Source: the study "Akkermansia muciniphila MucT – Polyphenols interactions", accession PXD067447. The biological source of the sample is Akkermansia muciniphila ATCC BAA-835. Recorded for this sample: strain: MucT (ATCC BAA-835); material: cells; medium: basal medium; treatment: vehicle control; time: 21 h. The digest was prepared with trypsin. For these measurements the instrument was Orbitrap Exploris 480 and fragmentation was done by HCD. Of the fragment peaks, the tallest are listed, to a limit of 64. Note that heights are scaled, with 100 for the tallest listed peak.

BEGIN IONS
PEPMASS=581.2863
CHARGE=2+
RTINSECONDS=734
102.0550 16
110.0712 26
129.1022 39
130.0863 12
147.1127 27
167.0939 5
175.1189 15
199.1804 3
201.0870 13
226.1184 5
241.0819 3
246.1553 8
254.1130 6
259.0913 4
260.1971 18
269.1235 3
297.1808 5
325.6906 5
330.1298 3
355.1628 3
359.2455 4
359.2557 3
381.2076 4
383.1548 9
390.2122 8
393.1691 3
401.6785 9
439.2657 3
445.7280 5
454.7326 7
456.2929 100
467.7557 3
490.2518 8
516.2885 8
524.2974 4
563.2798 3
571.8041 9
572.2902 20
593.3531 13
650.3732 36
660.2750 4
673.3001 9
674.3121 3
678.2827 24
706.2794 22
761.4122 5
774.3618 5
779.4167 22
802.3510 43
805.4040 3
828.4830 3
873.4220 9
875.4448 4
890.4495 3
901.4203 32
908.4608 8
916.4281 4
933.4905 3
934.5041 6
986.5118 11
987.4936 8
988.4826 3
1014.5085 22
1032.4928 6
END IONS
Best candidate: [Gln->pyro-Glu]-QAAEEGHPLAR (confidence 0.99)
Mods: cyclisation to pyroglutamate on the N-terminus | Chemical formula: C49H76N16O17 | Precursor error: +0.5 ppm | Share of listed intensity explained: 53% | Bonds covered: 8 of 10 | Organism: Akkermansia muciniphila | Neutral mass: 1160.558 Da | Order not fixed by the main ion series: Q1-A2, P8-L9
Peak identities: 175.1189 -> y1 | 246.1553 -> y2 | 456.2929 -> y4 | 593.3531 -> y5 | 297.1808 -> y5++ | 650.3732 -> y6 | 325.6906 -> y6++ | 779.4167 -> y7 | 390.2122 -> y7++ | 908.4608 -> y8 | 454.7326 -> y8++ | 490.2518 -> y9++ | 254.1130 -> b3 | 383.1548 -> b4 | 706.2794 -> b7 | 439.2657 -> y4-NH3 | 761.4122 -> y7-H2O | 381.2076 -> y7-H2O++ | 890.4495 -> y8-H2O | 445.7280 -> y8-H2O++ | 393.1691 -> b8-H2O++ | 226.1184 -> a3 | 355.1628 -> a4 | 678.2827 -> a7 | 201.0870 -> AE internal | 241.0819 -> EE-H2O internal | 259.0913 -> EE internal | 330.1298 -> AEE internal | 102.0550 -> immonium E | 110.0712 -> immonium H